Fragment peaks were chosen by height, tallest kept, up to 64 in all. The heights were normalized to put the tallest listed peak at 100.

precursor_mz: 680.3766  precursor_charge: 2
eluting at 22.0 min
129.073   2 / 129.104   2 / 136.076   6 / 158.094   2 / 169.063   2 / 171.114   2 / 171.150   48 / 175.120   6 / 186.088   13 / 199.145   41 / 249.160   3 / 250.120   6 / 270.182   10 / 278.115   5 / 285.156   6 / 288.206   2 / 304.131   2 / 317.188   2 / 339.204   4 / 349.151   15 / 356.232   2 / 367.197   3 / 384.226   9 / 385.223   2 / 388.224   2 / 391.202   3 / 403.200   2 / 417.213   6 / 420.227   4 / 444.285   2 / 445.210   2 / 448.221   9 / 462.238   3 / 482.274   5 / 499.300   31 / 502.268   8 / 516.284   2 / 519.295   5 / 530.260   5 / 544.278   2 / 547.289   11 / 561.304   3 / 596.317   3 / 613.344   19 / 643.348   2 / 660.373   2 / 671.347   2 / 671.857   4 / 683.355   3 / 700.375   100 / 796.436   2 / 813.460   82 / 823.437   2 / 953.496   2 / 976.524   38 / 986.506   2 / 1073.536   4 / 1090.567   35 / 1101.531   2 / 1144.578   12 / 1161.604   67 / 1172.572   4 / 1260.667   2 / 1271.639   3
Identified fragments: y1 +R 175.120 | y2 +I 288.206 | y4 +PN 499.300 | y5 +N 613.344 | y6 +S 700.375 | y7 +I 813.460 | y8 +Y 976.524 | y9 +N 1090.567 | y10 +A 1161.604 | y11 +V 1260.667 | b2 +VV 199.145 | b3 +A 270.182 | b4 +N 384.226 | b5 +Y 547.289 | b6 +I 660.373 | y1-17 158.094 | y3-17 385.223 | y4-17 482.274 | y5-17 596.317 | y6-17 683.355 | y7-17 796.436 | y9-17 1073.536 | y10-17 1144.578 | b4-17 367.197 | b5-17 530.260 | b6-17 643.348 | a2 171.150 | a4 356.232 | a5 519.295 | parent-17^2 671.857 | VA internal 171.114 | AN internal 186.088 | NY-28 internal 250.120 | NY internal 278.115 | VAN internal 285.156 | ANY internal 349.151 | NYI internal 391.202 | VANY internal 448.221 | ANYI internal 462.238 | imm(Y) 136.076
Peptide call: VVANYISNPNIR (prob. 99%)
Modifications: none; Molecular formula: C60H98N18O18; Error: +5.9 ppm; Intensity explained: 90%; Cleavages seen: 10 of 11; Precursor neutral mass: 1358.739 Da; Order not shown by the fragments: P9-N10

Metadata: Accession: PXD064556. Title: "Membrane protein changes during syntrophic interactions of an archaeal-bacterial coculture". Organisms in this study: Nitratidesulfovibrio vulgaris str. Hildenborough and Methanococcus maripaludis S2. The sample: treatment: monoculture; material: whole cells; medium: CCMA medium, anaerobic, 37 °C; time: stationary phase. Digestion was done with trypsin. Measured on Orbitrap Exploris 480 (HCD).